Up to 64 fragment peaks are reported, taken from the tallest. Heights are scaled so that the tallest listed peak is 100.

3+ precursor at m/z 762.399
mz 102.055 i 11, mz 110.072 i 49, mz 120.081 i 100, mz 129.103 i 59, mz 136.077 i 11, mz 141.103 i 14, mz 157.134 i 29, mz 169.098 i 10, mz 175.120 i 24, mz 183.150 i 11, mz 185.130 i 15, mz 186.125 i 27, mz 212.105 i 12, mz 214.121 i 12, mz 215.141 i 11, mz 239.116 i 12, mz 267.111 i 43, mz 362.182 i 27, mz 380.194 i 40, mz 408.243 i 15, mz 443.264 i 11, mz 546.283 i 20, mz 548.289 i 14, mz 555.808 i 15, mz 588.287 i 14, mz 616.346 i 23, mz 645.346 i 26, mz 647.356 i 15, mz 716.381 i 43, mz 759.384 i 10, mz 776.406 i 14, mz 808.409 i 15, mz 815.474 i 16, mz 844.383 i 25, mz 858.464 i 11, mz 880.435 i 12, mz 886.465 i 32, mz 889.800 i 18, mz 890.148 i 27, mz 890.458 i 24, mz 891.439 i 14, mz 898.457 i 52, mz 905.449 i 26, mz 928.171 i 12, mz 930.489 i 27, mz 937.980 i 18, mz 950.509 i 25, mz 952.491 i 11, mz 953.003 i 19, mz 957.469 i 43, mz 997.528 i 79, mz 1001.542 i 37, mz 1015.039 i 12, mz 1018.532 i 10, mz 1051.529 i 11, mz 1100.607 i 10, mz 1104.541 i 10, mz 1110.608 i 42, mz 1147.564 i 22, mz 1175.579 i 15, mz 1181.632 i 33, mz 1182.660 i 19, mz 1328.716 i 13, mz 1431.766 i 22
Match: NVGKGGDDTLFALVD[Dehydrated]GVVSFHR (40%)
Peak annotations:
mz 102.055 i 11 annotation ?, mz 110.072 i 49 annotation imm(H), mz 120.081 i 100 annotation imm(F), mz 129.103 i 59 annotation ?, mz 136.077 i 11 annotation ?, mz 141.103 i 14 annotation ?, mz 157.134 i 29 annotation int(AL-CO), mz 169.098 i 10 annotation ?, mz 175.120 i 24 annotation y1, mz 183.150 i 11 annotation ?, mz 185.130 i 15 annotation int(AL), mz 186.125 i 27 annotation a2, mz 212.105 i 12 annotation ?, mz 214.121 i 12 annotation b2, mz 215.141 i 11 annotation int(TL), mz 239.116 i 12 annotation ?, mz 267.111 i 43 annotation ?, mz 362.182 i 27 annotation ?, mz 380.194 i 40 annotation ?, mz 408.243 i 15 annotation ?, mz 443.264 i 11 annotation ?, mz 546.283 i 20 annotation y4, mz 548.289 i 14 annotation ?, mz 555.808 i 15 annotation y10^2+, mz 588.287 i 14 annotation b12^2+, mz 616.346 i 23 annotation ?, mz 645.346 i 26 annotation y5, mz 647.356 i 15 annotation ?, mz 716.381 i 43 annotation ?, mz 759.384 i 10 annotation ?, mz 776.406 i 14 annotation ?, mz 808.409 i 15 annotation ?, mz 815.474 i 16 annotation ?, mz 844.383 i 25 annotation b9, mz 858.464 i 11 annotation ?, mz 880.435 i 12 annotation y8-H2O, mz 886.465 i 32 annotation ?, mz 889.800 i 18 annotation ?, mz 890.148 i 27 annotation ?, mz 890.458 i 24 annotation ?, mz 891.439 i 14 annotation ?, mz 898.457 i 52 annotation y8, mz 905.449 i 26 annotation b19-NH3^2+, mz 928.171 i 12 annotation ?, mz 930.489 i 27 annotation ?, mz 937.980 i 18 annotation ?, mz 950.509 i 25 annotation ?, mz 952.491 i 11 annotation ?, mz 953.003 i 19 annotation ?, mz 957.469 i 43 annotation b10, mz 997.528 i 79 annotation y9, mz 1001.542 i 37 annotation ?, mz 1015.039 i 12 annotation ?, mz 1018.532 i 10 annotation ?, mz 1051.529 i 11 annotation ?, mz 1100.607 i 10 annotation ?, mz 1104.541 i 10 annotation b11, mz 1110.608 i 42 annotation y10, mz 1147.564 i 22 annotation ?, mz 1175.579 i 15 annotation b12, mz 1181.632 i 33 annotation y11, mz 1182.660 i 19 annotation ?, mz 1328.716 i 13 annotation y12, mz 1431.766 i 22 annotation ?

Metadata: The sample was sourced from Desulfofundulus sp. TPOSR. Proteolysis was carried out with trypsin. Instrument: Orbitrap Exploris 480, HCD.